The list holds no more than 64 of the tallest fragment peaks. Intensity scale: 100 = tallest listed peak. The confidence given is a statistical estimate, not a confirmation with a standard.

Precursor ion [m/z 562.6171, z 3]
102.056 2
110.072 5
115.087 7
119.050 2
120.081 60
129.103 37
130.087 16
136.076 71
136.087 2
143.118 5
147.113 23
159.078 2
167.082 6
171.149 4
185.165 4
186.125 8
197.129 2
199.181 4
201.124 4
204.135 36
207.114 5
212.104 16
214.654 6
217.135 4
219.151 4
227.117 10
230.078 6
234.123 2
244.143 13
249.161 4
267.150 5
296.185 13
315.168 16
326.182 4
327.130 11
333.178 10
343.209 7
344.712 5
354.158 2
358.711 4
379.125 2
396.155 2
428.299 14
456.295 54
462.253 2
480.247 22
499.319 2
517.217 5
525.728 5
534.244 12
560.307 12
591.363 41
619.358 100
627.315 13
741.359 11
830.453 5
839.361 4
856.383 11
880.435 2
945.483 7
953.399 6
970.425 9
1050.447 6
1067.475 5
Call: SRVLYPNDNFFEGK (99%)
Elemental formula: C77H112N20O23
Calculated mass: 1684.8209 Da
Matched intensity: 84%
Neutral mass: 1684.829 Da
Residues whose order the peaks leave open: S1-R2
Ion assignments:
b5: 619.36
immonium Y: 136.08
immonium F: 120.08
b4: 456.30
a5: 591.36
y1-H2O: 129.10
y2: 204.14
y1: 147.11
y4: 480.25
y1-NH3: 130.09
y3-H2O: 315.17
int. PN: 212.10
a4: 428.30
b2: 244.14
y5: 627.32
y9++: 534.24
int. PND: 327.13
y6: 741.36
y7: 856.38
y3: 333.18
b2-NH3: 227.12
y8: 970.43
y2-H2O: 186.13
b3: 343.21
b8: 945.48
int. ND: 230.08
y8-NH3: 953.40
y9-NH3: 1050.45
b7: 830.45
y9-NH3++: 525.73
y9: 1067.48
y7-NH3: 839.36
b3-NH3: 326.18
b6++: 358.71
immonium E: 102.06

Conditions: The analysed material came from Homo sapiens. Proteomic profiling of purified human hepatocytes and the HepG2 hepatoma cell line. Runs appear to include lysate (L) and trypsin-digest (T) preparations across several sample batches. Conditions of this sample: method: Q Exactive, LC-MS/MS. Dissociation method: HCD.